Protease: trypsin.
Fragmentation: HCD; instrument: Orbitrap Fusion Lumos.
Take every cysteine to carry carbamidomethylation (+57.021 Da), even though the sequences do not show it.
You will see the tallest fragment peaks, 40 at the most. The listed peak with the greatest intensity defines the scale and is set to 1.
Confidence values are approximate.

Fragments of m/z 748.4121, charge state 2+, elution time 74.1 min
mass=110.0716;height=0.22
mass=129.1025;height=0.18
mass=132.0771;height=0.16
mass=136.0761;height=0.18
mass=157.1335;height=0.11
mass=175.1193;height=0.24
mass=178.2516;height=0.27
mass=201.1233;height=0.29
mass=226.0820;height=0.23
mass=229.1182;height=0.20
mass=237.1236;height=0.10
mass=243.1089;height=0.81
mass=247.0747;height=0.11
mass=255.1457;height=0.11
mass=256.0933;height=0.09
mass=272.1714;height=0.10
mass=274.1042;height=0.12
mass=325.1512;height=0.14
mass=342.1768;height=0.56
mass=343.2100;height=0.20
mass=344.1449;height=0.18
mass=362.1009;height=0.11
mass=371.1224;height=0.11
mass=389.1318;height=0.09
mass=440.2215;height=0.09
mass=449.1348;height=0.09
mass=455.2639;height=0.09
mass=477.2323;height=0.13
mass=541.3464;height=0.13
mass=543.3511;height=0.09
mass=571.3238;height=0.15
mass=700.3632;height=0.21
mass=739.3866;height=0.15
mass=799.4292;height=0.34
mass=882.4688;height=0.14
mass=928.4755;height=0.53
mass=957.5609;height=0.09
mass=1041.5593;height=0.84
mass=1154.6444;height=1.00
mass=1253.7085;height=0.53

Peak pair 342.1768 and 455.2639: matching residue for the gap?
The residue mass of leucine or isoleucine (L/I) is 113.0841, which matches the gap of 113.0871.

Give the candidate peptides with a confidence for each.
NQVLLEVEVEAPR [99%]

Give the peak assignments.
175.1193: y1; 201.1233: internal EV-CO; 226.0820: b2-NH3; 229.1182: internal EV; 243.1089: b2; 255.1457: y2-NH3; 272.1714: y2; 325.1512: b3-NH3; 342.1768: b3; 343.2100: y3; 455.2639: b4; 571.3238: y5; 700.3632: y6; 799.4292: y7; 928.4755: y8; 1041.5593: y9; 1154.6444: y10; 1253.7085: y11

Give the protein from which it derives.
Trigger factor (tig, Q2RL32), residues 11 to 23 (shared; other genes: 1).

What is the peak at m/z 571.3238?
You are looking at y5 at m/z 571.3238, which corresponds to the last 5 residues (VEAPR), charge 1+.

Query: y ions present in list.
y1, y2, y3, y5, y6, y7, y8, y9, y10 and y11.

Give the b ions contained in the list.
b2, b3 and b4.